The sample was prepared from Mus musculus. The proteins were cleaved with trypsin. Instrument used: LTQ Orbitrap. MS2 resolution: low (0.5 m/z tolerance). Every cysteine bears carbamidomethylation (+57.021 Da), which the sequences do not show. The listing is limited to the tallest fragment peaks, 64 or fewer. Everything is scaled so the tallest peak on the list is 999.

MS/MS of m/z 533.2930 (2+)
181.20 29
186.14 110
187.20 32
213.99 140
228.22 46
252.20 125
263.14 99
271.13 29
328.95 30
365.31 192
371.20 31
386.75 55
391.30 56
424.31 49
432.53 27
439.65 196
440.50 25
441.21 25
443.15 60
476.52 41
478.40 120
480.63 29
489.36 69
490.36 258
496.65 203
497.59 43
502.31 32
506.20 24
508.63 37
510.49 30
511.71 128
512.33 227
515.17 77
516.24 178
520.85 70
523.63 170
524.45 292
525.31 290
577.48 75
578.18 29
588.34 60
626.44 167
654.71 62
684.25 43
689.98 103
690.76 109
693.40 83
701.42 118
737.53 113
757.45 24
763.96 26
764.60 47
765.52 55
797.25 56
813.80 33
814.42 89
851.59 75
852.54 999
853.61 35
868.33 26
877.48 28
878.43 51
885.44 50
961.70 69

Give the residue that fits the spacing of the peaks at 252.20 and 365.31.
The gap comes to 113.11. The residue that fits is leucine or isoleucine (L/I), residue mass 113.08.

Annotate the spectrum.
181.20 [y1] | 252.20 [y2] | 365.31 [y3] | 478.40 [y4] | 577.48 [y5] | 737.53 [y6] | 852.54 [y7] | 489.36 [b4] | 588.34 [b5] | 701.42 [b6] | 814.42 [b7] | 885.44 [b8] | 684.25 [b6-NH3] | 186.14 [a2] | 524.45 [p-H2O++] | 853.61 [y7 isotope]

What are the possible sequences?
NVDCVLLAR[Label:13C(6)]
Probability correct: 99%

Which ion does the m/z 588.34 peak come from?
Ion b5 is the peak at m/z 588.34: the first 5 residues (NVDCV), charge 1+.